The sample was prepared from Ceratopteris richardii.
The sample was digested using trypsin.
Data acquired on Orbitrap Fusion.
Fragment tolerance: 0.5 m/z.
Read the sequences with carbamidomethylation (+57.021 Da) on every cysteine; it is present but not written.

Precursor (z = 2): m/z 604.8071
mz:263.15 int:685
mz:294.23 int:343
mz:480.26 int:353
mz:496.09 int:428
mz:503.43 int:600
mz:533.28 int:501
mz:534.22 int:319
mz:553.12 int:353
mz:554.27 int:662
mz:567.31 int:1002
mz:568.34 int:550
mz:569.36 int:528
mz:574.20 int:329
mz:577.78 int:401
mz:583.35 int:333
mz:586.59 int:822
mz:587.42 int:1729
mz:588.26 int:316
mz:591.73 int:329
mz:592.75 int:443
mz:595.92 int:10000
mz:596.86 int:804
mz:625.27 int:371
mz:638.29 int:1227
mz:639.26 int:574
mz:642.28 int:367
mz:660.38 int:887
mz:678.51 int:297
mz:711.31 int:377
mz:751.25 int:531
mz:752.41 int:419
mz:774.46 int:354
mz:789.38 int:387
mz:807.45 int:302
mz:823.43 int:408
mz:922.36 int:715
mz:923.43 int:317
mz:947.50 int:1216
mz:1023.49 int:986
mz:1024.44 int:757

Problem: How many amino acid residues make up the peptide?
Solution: Number of residues: 11.

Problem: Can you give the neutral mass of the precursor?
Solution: The neutral mass is 1207.600 Da, from (m/z − 1.00728) × 2.

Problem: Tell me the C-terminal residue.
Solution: Lysine [K].

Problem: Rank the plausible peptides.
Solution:
1. ANTGNIASWFK (confident, 99%)

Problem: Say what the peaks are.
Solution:
y2	294.23
y3	480.26
b6-H2O	553.12
b6-NH3	554.27
y4	567.31
prec-H2O++	595.92
b7-NH3	625.27
y5	638.29
y5 isotope	639.26
b7	642.28
b8-H2O	711.31
y6	751.25
y8	922.36
y8 isotope	923.43
y9	1023.49
y9 isotope	1024.44

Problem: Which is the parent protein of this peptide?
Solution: Protein disulfide-isomerase (KP509_04G023900, A0A8T2UR69), residues 344 to 354 (other genes whose proteins hold it: 1).

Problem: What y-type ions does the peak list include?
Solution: y2, y3, y4, y5, y6, y8 and y9.